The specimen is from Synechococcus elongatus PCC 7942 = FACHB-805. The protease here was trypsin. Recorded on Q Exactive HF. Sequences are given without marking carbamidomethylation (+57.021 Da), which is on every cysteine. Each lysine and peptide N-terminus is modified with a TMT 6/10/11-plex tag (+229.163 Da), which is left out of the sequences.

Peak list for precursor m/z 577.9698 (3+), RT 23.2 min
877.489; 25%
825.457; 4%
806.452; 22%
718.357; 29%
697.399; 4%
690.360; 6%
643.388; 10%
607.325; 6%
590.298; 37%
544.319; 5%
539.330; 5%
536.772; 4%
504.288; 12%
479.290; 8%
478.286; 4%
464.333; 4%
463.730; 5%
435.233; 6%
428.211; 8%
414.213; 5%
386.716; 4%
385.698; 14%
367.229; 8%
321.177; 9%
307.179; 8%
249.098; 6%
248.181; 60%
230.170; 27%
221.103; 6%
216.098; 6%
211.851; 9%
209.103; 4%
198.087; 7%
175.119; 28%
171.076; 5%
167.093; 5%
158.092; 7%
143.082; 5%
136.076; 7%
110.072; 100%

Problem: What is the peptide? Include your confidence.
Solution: GSTDQHAYVQQLR
Probability correct: 0.99

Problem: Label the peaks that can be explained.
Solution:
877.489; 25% [y7]
825.457; 4% [?]
806.452; 22% [y6]
718.357; 29% [b5]
697.399; 4% [?]
690.360; 6% [a5]
643.388; 10% [y5]
607.325; 6% [?]
590.298; 37% [b4]
544.319; 5% [y4]
539.330; 5% [?]
536.772; 4% [?]
504.288; 12% [?]
479.290; 8% [?]
478.286; 4% [?]
464.333; 4% [?]
463.730; 5% [b7^2]
435.233; 6% [?]
428.211; 8% [b6^2]
414.213; 5% [?]
386.716; 4% [?]
385.698; 14% [?]
367.229; 8% [?]
321.177; 9% [?]
307.179; 8% [?]
249.098; 6% [?]
248.181; 60% [?]
230.170; 27% [cleaved tag]
221.103; 6% [?]
216.098; 6% [?]
211.851; 9% [?]
209.103; 4% [internal-HA]
198.087; 7% [?]
175.119; 28% [y1]
171.076; 5% [?]
167.093; 5% [?]
158.092; 7% [y1-NH3]
143.082; 5% [?]
136.076; 7% [imm Y]
110.072; 100% [imm H]

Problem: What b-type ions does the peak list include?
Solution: b4, b5, b6 and b7.